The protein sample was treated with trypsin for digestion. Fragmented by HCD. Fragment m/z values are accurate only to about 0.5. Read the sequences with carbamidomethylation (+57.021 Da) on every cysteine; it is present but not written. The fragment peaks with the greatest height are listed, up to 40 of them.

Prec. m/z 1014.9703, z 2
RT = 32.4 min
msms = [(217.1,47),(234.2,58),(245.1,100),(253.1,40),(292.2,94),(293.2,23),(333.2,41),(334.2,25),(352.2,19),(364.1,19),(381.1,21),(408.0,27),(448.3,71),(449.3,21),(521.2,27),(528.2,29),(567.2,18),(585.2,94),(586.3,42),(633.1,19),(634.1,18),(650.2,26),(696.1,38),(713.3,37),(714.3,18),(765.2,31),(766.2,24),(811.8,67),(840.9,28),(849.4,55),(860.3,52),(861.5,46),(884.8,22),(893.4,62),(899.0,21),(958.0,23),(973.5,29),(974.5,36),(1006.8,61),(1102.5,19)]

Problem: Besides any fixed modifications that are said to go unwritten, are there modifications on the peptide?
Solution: No modification to report.

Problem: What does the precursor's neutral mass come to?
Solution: Applying (m/z − 1.00728) × 2 yields 2027.926 Da.

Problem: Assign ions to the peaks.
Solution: [(234.2, "y2 +SK"), (333.2, "y3 +V"), (448.3, "y4 +D"), (585.2, "y5 +H"), (713.3, "y6 +Q"), (860.3, "y7 +F"), (973.5, "y8 +L"), (811.8, "y13^2"), (893.4, "y14^2 +Y"), (958.0, "y15^2 +E"), (245.1, "b2 +DE"), (408.0, "b3 +Y"), (650.2, "b5 +KN"), (765.2, "b6 +D"), (567.2, "y5-H2O"), (217.1, "a2"), (633.1, "b5-NH3 or y10^2"), (449.3, "y4 M+1"), (586.3, "y5 M+1"), (714.3, "y6 M+1")]

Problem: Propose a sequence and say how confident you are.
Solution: DEYKNDYQLFQHDVSK (99%)

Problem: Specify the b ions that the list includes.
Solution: b2, b3, b5 and b6.